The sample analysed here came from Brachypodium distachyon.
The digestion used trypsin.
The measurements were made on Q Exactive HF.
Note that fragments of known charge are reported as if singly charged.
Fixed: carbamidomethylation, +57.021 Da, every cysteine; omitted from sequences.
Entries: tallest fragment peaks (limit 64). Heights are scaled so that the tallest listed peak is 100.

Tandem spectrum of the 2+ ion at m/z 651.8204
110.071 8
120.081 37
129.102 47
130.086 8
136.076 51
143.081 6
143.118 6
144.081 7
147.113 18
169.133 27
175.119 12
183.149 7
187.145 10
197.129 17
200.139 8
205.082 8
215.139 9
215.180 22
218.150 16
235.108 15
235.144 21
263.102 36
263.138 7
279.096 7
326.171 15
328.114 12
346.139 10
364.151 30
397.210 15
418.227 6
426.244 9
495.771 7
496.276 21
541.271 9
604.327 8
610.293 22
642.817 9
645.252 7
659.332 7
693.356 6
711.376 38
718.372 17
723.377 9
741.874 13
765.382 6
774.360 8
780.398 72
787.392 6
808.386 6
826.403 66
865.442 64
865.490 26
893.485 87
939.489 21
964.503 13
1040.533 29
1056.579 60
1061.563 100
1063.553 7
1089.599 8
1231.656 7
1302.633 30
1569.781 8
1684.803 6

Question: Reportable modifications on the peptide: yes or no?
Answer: None to report.

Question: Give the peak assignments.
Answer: 147.11 y1 +K; 218.15 y2 +A; 426.24 y4 +HA; 541.27 y5 +D; 711.38 y7 +GL; 826.40 y8 +D; 939.49 y9 +L; 1040.53 y10 +T; 263.10 b2 +FD; 364.15 b3 +T; 129.10 y1-H2O; 130.09 y1-NH3; 200.14 y2-H2O; 808.39 y8-H2O; 346.14 b3-H2O; 235.11 a2; 642.82 prec-H2O²⁺; 1302.63 prec; 110.07 H immonium; 120.08 F immonium

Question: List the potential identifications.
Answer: FDTLDGLDHAAK
ID confidence: 99%

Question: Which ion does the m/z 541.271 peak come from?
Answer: The ion at m/z 541.271 is y5, corresponding to the last 5 residues (DHAAK), charge 1+.

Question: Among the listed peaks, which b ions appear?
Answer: b2 and b3.

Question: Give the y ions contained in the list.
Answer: y1, y2, y4, y5, y7, y8, y9 and y10.